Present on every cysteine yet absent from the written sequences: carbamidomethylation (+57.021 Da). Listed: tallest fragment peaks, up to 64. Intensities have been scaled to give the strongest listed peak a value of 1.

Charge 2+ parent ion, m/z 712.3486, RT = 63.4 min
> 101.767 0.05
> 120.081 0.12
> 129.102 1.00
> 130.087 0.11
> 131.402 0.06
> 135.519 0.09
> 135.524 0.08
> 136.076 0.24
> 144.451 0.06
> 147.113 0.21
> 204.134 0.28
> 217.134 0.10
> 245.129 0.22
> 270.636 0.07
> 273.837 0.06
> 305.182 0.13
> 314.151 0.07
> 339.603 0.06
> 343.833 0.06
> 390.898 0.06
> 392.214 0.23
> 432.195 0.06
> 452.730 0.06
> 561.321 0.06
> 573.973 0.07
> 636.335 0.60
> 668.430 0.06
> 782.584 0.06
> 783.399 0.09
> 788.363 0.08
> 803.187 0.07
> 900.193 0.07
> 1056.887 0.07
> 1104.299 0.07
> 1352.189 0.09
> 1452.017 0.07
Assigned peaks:
ion	m/z
y1	147.113
y2	204.134
y3	305.182
y4	392.214
y6	636.335
y7	783.399
b6	788.363
y1-H2O	129.102
y1-NH3	130.087
FP-CO internal	217.134
FP internal	245.129
imm(F)	120.081
imm(Y)	136.076
Likeliest peptide: KSDYFFPFSTGK (99%)
Monoisotopic mass: 1422.6820 Da
Precursor error: +0.5 ppm
Intensity explained: 69%
Bonds covered: 6 of 11
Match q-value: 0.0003
Order taken from the database: K1-F5, P7-F8

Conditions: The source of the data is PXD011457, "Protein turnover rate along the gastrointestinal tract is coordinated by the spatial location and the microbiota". Species sampled: Mus musculus. The sample: fraction: SAX fraction pH 3. Digestion: trypsin. The data were collected using HCD fragmentation.